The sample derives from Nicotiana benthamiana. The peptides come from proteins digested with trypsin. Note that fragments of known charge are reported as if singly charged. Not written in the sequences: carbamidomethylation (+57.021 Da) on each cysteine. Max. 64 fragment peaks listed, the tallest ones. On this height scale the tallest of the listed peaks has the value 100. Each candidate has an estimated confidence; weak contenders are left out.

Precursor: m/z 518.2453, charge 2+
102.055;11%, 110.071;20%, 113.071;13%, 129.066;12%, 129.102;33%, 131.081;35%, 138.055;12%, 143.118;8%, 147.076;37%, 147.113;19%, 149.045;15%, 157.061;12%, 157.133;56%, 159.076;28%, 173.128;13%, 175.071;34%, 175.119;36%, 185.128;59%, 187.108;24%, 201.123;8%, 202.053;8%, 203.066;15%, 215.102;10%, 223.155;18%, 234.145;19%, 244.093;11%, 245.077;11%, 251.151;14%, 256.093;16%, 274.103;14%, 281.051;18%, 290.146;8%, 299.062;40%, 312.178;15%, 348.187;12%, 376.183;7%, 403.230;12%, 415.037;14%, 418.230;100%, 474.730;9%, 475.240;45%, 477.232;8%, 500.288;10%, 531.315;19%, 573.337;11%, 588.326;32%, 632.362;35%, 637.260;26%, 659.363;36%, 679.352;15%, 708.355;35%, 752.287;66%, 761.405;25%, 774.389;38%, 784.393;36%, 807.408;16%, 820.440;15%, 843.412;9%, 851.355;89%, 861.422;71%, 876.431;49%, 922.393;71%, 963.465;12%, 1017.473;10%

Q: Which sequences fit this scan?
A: SSSDALYHR
Est. probability: 99%

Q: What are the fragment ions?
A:
110.07	imm(H)
147.08	a2
157.06	b2-H2O
175.07	b2
175.12	y1
244.09	b3-H2O
256.09	internal-SDA-H2O
274.10	internal-SDA
312.18	y2
474.73	y8^2+
475.24	y3
588.33	y4
659.36	y5
774.39	y6
843.41	y7-H2O
861.42	y7

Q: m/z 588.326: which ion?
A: m/z 588.326 is identified as y4, representing the last 4 residues (LYHR), charge 1+.